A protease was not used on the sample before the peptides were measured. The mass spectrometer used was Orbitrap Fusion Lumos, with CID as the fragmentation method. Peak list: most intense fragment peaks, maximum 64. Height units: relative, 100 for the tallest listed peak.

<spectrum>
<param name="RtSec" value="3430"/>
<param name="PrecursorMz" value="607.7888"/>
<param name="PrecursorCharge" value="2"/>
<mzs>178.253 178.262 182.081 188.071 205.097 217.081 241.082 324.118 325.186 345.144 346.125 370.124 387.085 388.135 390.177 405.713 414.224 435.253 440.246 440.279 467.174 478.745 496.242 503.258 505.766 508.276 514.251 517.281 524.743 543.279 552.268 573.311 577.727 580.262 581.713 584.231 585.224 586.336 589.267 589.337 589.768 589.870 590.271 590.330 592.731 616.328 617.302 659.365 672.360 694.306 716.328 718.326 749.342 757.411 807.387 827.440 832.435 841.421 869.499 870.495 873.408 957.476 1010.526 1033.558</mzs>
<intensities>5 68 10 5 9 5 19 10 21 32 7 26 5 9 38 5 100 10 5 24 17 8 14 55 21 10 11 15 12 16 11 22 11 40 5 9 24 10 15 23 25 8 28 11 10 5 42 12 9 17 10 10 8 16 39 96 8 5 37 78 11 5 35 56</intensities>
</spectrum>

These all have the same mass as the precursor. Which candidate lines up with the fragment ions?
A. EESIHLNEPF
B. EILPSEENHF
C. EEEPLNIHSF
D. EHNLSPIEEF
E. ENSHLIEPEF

Candidate C, EEEPLNIHSF. Ion matches (b and y): 2 for A, 0 for B, 7 for C, 0 for D and 0 for E.

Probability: 99%
Identified fragments: 414.224 (y7++), 827.440 (y7), 503.258 (y4), 617.302 (y5), 580.262 (b5-H2O), 807.387 (b7-H2O), 390.177 (y3), 370.124 (b3-H2O), 325.186 (internal PLN), 241.082 (b2-H2O), 467.174 (b4-H2O), 694.306 (b6-H2O), 388.135 (b3), 478.745 (y8++), 405.713 (y7-NH3++)
Apparently also in the isolation window: KEVGETLLYY, charge 2, m/z 607.82; its peaks: 182.081 (y1), 345.144 (y2), 543.279 (b5), 672.360 (y5), 757.411 (b7), 870.495 (b8), 1033.558 (b9)